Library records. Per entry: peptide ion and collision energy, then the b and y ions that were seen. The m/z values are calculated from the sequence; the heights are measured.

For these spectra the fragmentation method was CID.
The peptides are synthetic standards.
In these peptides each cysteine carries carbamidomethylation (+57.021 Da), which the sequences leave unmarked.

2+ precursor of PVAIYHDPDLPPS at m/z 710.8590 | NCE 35
(203.103 2%) <y2>, (300.155 47%) <y3>, (413.239 2%) <y4>, (544.313 2%) <b5>, (561.285 2%) <b10^2>, (609.811 23%) <b11^2>,
(625.319 5%) <y6>, (658.338 6%) <b12^2>, (681.372 2%) <b6>, (796.399 6%) <b7>, (877.405 2%) <y8>, (1008.479 5%) <b9>,
(1040.468 3%) <y9>, (1121.563 100%) <b10>, (1153.552 1%) <y10>, (1218.615 2%) <b11>, (1224.589 4%) <y11>

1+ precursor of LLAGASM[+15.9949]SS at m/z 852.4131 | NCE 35
(340.117 3%) <y3>, (355.234 2%) <b4>, (426.271 12%) <b5>, (427.149 16%) <y4>, (498.186 5%) <y5>, (513.303 15%) <b6>,
(555.208 34%) <y6>, (626.245 100%) <y7>, (660.339 49%) <b7>, (739.329 7%) <y8>, (747.371 42%) <b8>

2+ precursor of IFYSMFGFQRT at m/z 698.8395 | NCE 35
(261.160 11%) <b2>, (276.167 7%) <y2>, (404.225 13%) <y3>, (424.223 7%) <b3>, (511.255 5%) <b4>, (551.294 16%) <y4>,
(568.763 28%) <y9^2>, (608.315 57%) <y5>, (639.310 100%) <b10^2>, (642.296 20%) <b5>, (755.383 56%) <y6>, (789.364 17%) <b6>,
(846.385 7%) <b7>, (886.424 12%) <y7>, (973.456 27%) <y8>, (993.454 6%) <b8>, (1121.512 8%) <b9>, (1136.519 33%) <y9>